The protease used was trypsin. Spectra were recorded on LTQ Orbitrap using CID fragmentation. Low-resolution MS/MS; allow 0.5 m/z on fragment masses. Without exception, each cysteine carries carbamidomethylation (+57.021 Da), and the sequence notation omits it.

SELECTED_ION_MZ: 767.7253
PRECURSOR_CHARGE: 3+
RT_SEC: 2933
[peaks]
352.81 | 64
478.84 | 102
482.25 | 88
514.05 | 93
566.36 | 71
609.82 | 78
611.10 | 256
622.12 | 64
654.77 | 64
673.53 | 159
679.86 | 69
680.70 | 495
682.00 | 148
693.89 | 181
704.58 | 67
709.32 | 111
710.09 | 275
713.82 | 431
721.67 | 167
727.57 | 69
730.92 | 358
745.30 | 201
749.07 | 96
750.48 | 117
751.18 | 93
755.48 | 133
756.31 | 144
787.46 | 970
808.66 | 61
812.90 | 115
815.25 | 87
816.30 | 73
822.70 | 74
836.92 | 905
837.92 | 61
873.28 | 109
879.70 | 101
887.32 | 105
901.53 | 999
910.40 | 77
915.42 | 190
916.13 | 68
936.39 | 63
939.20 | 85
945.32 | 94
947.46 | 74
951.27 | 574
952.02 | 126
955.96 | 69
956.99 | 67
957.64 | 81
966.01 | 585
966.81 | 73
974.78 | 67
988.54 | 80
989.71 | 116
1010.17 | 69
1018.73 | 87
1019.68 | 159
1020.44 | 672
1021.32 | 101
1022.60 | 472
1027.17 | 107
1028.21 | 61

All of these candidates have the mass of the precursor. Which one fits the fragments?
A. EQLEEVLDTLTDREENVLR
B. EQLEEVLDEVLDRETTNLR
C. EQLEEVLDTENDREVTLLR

Best fit: A

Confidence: 99%
Annotation: 915.42 = y7 | 566.36 = y9(2+) | 673.53 = y11(2+) | 730.92 = y12(2+) | 787.46 = y13(2+) | 901.53 = y15(2+) | 966.01 = y16(2+) | 1022.60 = y17(2+) | 693.89 = b12(2+) | 482.25 = b4-H2O